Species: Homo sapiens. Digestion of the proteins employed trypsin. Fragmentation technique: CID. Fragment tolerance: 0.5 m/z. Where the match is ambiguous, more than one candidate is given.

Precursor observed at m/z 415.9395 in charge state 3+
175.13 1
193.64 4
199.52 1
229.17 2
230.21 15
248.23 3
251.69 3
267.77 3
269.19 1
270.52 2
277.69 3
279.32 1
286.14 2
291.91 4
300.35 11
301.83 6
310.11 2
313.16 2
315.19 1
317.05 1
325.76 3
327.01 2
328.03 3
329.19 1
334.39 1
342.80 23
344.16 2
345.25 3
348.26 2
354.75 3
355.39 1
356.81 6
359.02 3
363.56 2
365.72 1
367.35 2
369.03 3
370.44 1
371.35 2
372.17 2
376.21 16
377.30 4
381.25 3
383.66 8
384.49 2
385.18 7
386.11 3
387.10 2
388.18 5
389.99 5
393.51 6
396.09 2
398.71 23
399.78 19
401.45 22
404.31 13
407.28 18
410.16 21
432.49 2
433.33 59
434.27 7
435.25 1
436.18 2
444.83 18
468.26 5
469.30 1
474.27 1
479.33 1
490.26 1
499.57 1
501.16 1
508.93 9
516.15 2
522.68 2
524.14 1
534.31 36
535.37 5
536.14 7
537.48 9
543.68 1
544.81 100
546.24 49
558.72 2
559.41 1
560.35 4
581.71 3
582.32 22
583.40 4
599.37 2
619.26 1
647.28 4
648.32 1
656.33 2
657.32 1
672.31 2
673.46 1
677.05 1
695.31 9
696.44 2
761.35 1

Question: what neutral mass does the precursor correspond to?
The m/z less the proton mass (1.00728), all multiplied by 3, is 1244.797 Da.

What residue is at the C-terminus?
The residue is lysine (K).

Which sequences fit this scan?
(+229.16)-RVNLTGK(+229.16)
Confidence: 98%
Other contenders: none found

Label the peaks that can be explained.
{"b3^2": 300.35, "y1": 376.21, "y1 13C": 377.30, "y5^2": 381.25, "b5-NH3^2 or b5-H2O^2": 398.71, "b5^2": 407.28, "precursor-H2O^3": 410.16, "y2": 433.33, "y2 13C": 434.27, "y3": 534.31, "y3 13C": 535.37, "b3-NH3": 582.32, "b3-NH3 13C": 583.40, "b3": 599.37, "y4": 647.28, "y4 13C": 648.32}